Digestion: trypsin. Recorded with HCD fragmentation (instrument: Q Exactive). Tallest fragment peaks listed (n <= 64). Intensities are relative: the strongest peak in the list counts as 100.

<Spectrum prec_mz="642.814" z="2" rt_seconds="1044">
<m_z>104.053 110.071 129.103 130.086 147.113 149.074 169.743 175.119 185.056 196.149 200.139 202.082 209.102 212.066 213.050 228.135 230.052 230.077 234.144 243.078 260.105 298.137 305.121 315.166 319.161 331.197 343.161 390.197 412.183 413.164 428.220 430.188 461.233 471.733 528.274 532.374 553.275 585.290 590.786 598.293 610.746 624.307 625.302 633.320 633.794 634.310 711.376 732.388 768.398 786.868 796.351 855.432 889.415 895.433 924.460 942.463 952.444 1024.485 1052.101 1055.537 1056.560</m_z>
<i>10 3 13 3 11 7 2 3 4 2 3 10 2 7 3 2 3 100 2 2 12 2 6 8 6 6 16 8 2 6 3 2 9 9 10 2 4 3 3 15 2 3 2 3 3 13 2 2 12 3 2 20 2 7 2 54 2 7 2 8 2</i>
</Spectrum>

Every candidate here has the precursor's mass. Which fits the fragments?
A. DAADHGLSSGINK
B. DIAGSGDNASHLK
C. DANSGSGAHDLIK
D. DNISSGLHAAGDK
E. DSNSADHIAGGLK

Best fit: D
How many b and y ions does each candidate match? 3 for A, 2 for B, 2 for C, 18 for D and 2 for E.

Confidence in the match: secure
Peak labels: 110.07: imm H, 129.10: y1-H2O, 130.09: y1-NH3, 147.11: y1, 200.14: int. NI-CO, 202.08: a2, 209.10: int. HA, 212.07: b2-H2O, 213.05: b2-NH3, 228.14: int. NI, 230.08: b2, 315.17: a3, 319.16: y3, 343.16: b3, 390.20: y4, 412.18: b4-H2O, 413.16: b4-NH3, 428.22: y9(2+), 430.19: b4, 461.23: y5, 471.73: y10(2+), 528.27: y11(2+), 585.29: y12(2+), 598.29: y6, 711.38: y7, 768.40: y8, 855.43: y9, 895.43: b9, 924.46: y10-H2O, 942.46: y10, 1055.54: y11